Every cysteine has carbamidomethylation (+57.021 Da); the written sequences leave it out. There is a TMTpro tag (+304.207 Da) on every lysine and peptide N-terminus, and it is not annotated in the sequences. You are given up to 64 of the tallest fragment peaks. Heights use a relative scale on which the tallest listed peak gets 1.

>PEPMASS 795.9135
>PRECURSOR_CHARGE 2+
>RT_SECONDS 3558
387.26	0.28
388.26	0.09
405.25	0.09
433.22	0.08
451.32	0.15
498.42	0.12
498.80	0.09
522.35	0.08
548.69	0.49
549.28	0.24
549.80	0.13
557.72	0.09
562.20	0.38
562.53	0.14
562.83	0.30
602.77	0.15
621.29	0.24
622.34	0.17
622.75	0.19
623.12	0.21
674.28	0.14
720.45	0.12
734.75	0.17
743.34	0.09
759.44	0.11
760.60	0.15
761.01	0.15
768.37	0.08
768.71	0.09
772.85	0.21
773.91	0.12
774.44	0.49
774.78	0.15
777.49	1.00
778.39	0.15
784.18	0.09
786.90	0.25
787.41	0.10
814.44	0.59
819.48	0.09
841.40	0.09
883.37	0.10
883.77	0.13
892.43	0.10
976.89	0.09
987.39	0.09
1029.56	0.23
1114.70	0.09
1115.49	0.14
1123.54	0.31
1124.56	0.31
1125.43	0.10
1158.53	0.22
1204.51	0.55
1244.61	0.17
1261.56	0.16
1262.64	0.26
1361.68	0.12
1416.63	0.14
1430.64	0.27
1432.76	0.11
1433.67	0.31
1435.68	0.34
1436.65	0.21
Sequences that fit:
1. QEHDGFADVLR (99%)
Mods: only the fixed ones
Theoretical neutral mass: 1589.8123 Da
Mass error: +0.1 ppm
Bond coverage: 7 of 10
Order taken from the database: F6-D8, V9-L10
Peaks accounted for: 387.26 [y3] | 388.26 [y3 isotope] | 405.25 [a1] | 433.22 [b1] | 562.20 [b2] | 720.45 [y6] | 759.44 [y7-H2O] | 777.49 [y7] | 778.39 [y7 isotope] | 786.90 [precursor-H2O++] | 814.44 [b4] | 892.43 [y8] | 1029.56 [y9] | 1158.53 [y10] | 1204.51 [b8] | 1416.63 [b10]

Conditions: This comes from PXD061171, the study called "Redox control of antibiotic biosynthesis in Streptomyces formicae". The sample originates from Streptomyces formicae. Experimental condition: material: whole-cell biomass; medium: SFM agar; time: 5 days growth. Proteins were subjected to digestion with trypsin. Setup: Orbitrap Eclipse, CID. Low-resolution MS/MS; allow 0.5 m/z on fragment masses.